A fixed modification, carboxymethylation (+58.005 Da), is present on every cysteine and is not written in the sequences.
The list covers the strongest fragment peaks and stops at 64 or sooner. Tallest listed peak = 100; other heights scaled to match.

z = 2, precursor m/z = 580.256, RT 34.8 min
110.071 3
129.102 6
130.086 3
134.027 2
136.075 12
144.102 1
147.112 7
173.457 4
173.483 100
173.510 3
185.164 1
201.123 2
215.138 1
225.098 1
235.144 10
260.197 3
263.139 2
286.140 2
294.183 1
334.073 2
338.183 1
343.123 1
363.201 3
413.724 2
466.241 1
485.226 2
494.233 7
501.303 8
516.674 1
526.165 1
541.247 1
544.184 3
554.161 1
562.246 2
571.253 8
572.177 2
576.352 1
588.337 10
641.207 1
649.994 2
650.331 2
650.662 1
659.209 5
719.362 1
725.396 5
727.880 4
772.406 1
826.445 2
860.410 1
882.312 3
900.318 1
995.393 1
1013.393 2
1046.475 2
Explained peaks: 147.11 (y1), 260.20 (y2), 501.30 (y5), 588.34 (y6), 725.40 (y7), 363.20 (y7++), 826.45 (y8), 413.72 (y8++), 494.23 (y9++), 334.07 (b3), 572.18 (b5), 659.21 (b6), 900.32 (b9), 1013.39 (b10), 129.10 (y1-H2O), 130.09 (y1-NH3), 485.23 (y9-H2O++), 554.16 (b5-H2O), 641.21 (b6-H2O), 882.31 (b9-H2O), 995.39 (b10-H2O), 544.18 (a5), 571.25 (p-H2O++), 110.07 (H immonium)
Candidates:
1. GDCTHSPGSLK: 99%
Monoisotopic mass: 1158.4975 Da; Matched intensity: 35%; Bond coverage: 7 of 10; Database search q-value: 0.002; Observed mass: 1158.497 Da; Termini: one end was not made by the enzyme; Order not shown by the fragments: G1-D2, P7-S9

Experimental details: The sample was sourced from Sus scrofa. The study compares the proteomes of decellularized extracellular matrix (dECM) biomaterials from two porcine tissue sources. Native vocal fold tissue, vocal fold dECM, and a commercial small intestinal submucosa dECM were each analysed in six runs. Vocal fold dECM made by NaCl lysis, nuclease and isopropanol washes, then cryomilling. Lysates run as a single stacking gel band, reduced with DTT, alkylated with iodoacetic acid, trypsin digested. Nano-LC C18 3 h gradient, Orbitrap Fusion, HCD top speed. Conditions of this sample: material: vocal fold; treatment: decellularized. Digestion protease: trypsin. MS/MS acquired on Orbitrap Fusion.